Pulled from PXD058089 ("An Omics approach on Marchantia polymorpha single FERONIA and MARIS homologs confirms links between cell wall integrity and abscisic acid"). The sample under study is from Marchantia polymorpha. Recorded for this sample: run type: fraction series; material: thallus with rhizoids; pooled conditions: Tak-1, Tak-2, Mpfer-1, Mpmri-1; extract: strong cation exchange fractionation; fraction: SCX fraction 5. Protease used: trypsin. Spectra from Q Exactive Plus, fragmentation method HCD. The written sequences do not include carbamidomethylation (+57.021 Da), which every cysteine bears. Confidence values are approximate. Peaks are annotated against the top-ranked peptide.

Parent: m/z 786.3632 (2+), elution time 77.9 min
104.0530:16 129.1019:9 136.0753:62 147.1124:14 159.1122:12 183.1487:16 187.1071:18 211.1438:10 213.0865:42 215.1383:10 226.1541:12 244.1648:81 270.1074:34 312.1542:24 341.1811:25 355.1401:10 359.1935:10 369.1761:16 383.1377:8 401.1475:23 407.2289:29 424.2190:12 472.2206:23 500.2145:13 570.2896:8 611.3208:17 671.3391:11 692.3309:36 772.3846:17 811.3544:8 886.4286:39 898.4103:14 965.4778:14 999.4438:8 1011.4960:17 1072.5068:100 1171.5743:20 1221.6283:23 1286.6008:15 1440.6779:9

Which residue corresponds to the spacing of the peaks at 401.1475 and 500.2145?
Gap: 99.0670 | Match: valine (V) | Residue mass: 99.0684

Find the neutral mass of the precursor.
1570.712 Da [(m/z − 1.00728) × 2].

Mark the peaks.
147.1124 y1, 244.1648 y2, 407.2289 y3, 570.2896 y4, 671.3391 y5, 772.3846 y6, 886.4286 y7, 1072.5068 y8, 1171.5743 y9, 1286.6008 y10, 692.3309 y11++, 1440.6779 y12, 401.1475 b4, 500.2145 b5, 129.1019 y1-H2O, 226.1541 y2-H2O, 383.1377 b4-H2O, 472.2206 a5, 213.0865 int. PD, 270.1074 int. GPD, 312.1542 int. PDV, 369.1761 int. GPDV, 104.0530 imm M, 136.0753 imm Y

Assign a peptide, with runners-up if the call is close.
1. MGPDVWNTTYYPK - 99%